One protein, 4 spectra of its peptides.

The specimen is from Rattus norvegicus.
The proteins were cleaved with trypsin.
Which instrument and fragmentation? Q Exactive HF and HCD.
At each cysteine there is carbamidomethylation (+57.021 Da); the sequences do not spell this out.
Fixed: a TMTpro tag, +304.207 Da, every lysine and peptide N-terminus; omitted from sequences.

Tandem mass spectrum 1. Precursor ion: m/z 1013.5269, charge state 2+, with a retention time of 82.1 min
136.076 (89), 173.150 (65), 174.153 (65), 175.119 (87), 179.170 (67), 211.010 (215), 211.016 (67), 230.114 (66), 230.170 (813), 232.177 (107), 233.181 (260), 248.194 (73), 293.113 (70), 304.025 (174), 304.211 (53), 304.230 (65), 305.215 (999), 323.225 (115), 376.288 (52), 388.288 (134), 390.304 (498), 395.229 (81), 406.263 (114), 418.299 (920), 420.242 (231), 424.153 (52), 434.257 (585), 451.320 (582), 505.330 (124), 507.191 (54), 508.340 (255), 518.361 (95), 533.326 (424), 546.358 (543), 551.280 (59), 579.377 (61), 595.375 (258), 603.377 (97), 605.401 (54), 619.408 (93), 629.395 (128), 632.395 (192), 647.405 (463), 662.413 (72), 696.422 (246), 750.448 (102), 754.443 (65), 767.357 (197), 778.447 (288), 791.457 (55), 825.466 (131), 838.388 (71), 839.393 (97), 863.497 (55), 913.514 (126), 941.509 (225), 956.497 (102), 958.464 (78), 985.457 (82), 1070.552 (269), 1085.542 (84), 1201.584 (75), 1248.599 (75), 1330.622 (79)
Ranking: {"LQTMYEMETSGK": "confident"}
Marked peaks: 451.32 [y1]; 508.34 [y2]; 595.38 [y3]; 696.42 [y4]; 825.47 [y5]; 956.50 [y6]; 1085.54 [y7]; 1248.60 [y8]; 418.30 [b1]; 546.36 [b2]; 647.41 [b3]; 778.45 [b4]; 941.51 [b5]; 1070.55 [b6]; 1201.58 [b7]; 629.40 [b3-H2O]; 390.30 [a1]; 518.36 [a2]; 619.41 [a3]; 750.45 [a4]; 913.51 [a5]; 230.11 [internal QT]; 293.11 [internal YE]; 424.15 [internal MYE]; 136.08 [imm. Y]; 305.22 [tag ion]

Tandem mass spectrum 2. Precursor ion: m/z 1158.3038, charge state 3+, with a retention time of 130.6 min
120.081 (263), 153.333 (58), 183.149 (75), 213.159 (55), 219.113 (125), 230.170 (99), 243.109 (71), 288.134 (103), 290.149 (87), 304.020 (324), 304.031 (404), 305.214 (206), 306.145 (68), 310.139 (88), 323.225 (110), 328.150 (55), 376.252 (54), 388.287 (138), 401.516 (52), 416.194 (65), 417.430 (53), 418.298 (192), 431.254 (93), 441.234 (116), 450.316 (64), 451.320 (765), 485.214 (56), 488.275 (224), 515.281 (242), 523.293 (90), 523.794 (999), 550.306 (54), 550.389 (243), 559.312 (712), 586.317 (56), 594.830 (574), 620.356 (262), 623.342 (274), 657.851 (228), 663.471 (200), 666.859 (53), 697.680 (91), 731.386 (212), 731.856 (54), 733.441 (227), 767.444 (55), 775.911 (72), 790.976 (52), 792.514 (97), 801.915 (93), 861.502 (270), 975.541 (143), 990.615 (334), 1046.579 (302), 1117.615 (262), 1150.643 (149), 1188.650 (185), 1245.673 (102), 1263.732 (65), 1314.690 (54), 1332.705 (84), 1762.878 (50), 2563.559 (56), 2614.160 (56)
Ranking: {"LSDLQNAAAGSFASAFAALVLCPTELVK": "confident"}
Marked peaks: 451.32 [y1]; 550.39 [y2]; 663.47 [y3]; 792.51 [y4]; 990.62 [y6]; 1150.64 [y7]; 1263.73 [y8]; 418.30 [b1]; 620.36 [b3]; 733.44 [b4]; 861.50 [b5]; 975.54 [b6]; 1046.58 [b7]; 1117.62 [b8]; 1188.65 [b9]; 1245.67 [b10]; 1332.71 [b11]; 1314.69 [b11-H2O]; 288.13 [internal SFA-H2O]; 290.15 [internal AFA]; 306.15 [internal SFA]; 310.14 [internal PTE-H2O]; 328.15 [internal PTE]; 441.23 [internal PTEL]; 120.08 [imm. F]; 305.21 [tag ion]

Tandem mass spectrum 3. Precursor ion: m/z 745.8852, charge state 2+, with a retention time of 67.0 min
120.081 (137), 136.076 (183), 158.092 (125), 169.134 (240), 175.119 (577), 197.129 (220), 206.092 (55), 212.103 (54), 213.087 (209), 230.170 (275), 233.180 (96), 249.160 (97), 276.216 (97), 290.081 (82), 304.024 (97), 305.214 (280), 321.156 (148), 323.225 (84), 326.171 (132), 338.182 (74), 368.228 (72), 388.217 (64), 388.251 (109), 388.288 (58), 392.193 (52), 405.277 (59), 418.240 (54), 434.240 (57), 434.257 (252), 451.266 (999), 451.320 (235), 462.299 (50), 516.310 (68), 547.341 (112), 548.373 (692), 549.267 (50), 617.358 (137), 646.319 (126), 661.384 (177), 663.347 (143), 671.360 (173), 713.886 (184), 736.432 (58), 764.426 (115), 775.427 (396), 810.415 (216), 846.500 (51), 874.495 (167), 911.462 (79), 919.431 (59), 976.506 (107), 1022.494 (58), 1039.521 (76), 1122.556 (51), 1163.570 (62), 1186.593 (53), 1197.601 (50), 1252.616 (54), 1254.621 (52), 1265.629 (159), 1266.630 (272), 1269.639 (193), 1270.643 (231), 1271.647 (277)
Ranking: {"M[+15.9949]QTFPDLYR": "confident"}
Marked peaks: 175.12 [y1]; 338.18 [y2]; 451.27 [y3]; 663.35 [y5]; 810.42 [y6]; 911.46 [y7]; 1039.52 [y8]; 158.09 [y1-NH3]; 321.16 [y2-NH3]; 434.24 [y3-NH3]; 549.27 [y4-NH3]; 646.32 [y5-NH3]; 516.31 [b2-CH4SO]; 617.36 [b3-CH4SO]; 764.43 [b4-CH4SO]; 976.51 [b6-CH4SO]; 1022.49 [b6-H2O]; 713.89 [precursor-CH4SO²⁺]; 326.17 [internal PDL]; 120.08 [imm. F]; 136.08 [imm. Y]; 305.21 [tag ion]

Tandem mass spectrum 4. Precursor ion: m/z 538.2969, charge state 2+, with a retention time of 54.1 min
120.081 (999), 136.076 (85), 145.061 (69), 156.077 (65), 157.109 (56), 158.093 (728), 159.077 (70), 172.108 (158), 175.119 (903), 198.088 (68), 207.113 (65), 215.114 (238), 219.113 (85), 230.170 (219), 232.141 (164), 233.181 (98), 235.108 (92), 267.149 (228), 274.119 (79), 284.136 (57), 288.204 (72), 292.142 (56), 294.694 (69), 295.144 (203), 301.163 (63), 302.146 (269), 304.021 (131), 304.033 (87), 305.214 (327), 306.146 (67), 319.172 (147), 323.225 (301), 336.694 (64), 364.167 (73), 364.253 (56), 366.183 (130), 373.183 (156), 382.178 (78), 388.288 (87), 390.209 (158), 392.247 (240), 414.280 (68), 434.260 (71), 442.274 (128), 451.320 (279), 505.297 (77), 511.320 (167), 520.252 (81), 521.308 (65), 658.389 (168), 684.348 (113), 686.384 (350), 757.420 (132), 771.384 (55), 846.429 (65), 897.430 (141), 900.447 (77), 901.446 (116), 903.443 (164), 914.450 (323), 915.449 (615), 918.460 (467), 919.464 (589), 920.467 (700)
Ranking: {"SFFASGR": "fairly confident"}
Marked peaks: 175.12 [y1]; 232.14 [y2]; 319.17 [y3]; 390.21 [y4]; 684.35 [y6]; 392.25 [b1]; 686.38 [b3]; 757.42 [b4]; 157.11 [y1-H2O]; 158.09 [y1-NH3]; 215.11 [y2-NH3]; 301.16 [y3-H2O]; 302.15 [y3-NH3]; 373.18 [y4-NH3]; 520.25 [y5-NH3]; 521.31 [b2-H2O]; 364.25 [a1]; 511.32 [a2]; 658.39 [a3]; 145.06 [internal SG]; 159.08 [internal AS]; 219.11 [internal FA]; 267.15 [internal FF-CO]; 295.14 [internal FF]; 306.15 [internal FAS]; 366.18 [internal FFA]; 120.08 [imm. F]; 305.21 [tag ion]

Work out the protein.
Mitochondrial ornithine transporter 1 (Slc25a15, A0A0G2K309).

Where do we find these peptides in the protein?
MQTFPDLYR (37-45), LSDLQNAAAGSFASAFAALVLCPTELVK (104-131), LQTMYEMETSGK (134-145), SFFASGR (196-202).

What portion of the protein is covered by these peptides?
The peptides cover 56 of the 301 residues, i.e. 19%.